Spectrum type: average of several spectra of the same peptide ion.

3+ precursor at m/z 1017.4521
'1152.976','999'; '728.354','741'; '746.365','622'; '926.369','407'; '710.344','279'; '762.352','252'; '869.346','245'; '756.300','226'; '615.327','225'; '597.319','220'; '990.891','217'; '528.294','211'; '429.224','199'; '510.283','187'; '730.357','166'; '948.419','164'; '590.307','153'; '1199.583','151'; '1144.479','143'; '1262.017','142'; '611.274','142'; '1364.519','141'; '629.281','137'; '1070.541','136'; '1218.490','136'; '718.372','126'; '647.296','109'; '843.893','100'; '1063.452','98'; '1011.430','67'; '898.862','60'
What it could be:
1. VEVTVSMPNLEGGPEFGDEDGEGDGESAVK [0.90]
Modifications: none; Molecular formula: C127H196N32O53S; Intensity explained: 83%; Order not fixed by the main ion series: V1-T4, P8-L10, P14-E15, G17-D20, G21-E22, G23-D24, G25-K30
Identified fragments: 590.307 (y6) | 762.352 (y8) | 948.419 (y10) | 1364.519 (y14) | 756.300 (y15++) | 869.346 (y17++) | 926.369 (y19++) | 990.891 (y20++) | 1152.976 (y23++) | 1218.490 (y24++) | 1262.017 (y25++) | 429.224 (b4) | 528.294 (b5) | 615.327 (b6) | 746.365 (b7) | 1070.541 (b10) | 1199.583 (b11) | 510.283 (b5-H2O) | 597.319 (b6-H2O) | 728.354 (b7-H2O) | 718.372 (a7) | 1011.430 (precursor-H2O+++)

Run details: The sample analysed here came from Zea mays. Fragmented using CID.